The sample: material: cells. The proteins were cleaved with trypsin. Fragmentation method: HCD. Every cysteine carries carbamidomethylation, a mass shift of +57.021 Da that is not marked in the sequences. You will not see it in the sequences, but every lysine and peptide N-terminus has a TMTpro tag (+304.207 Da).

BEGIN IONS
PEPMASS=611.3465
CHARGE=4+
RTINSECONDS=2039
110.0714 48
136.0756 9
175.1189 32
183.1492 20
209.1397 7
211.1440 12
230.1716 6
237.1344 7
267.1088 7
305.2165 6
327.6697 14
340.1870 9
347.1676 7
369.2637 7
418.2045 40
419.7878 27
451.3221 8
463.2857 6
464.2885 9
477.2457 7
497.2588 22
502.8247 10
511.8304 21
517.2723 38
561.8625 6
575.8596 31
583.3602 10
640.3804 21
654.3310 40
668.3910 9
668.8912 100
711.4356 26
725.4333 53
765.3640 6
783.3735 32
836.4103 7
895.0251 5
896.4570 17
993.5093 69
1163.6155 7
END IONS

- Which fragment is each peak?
  175.1189 is y1, 347.1676 is y3, 418.2045 is y4, 517.2723 is y5, 654.3310 is y6, 327.6697 is y6++, 783.3735 is y7, 896.4570 is y8, 993.5093 is y9, 497.2588 is y9++, 1163.6155 is y11, 369.2637 is b1++, 419.7878 is b2++, 511.8304 is b4++, 575.8596 is b5++, 640.3804 is b6++, 668.8912 is b7++, 725.4333 is b8++, 895.0251 is b11++, 765.3640 is y7-H2O, 502.8247 is b4-H2O++, 183.1492 is internal-LP-CO, 209.1397 is internal-HV-CO, 211.1440 is internal-LP, 237.1344 is internal-HV, 267.1088 is internal-EH, 340.1870 is internal-PLE, 477.2457 is internal-PLEH, 110.0714 is imm(H), 305.2165 is whole tag

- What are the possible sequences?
  KTPSQEGLPLEHVAGDR
Probability: 99%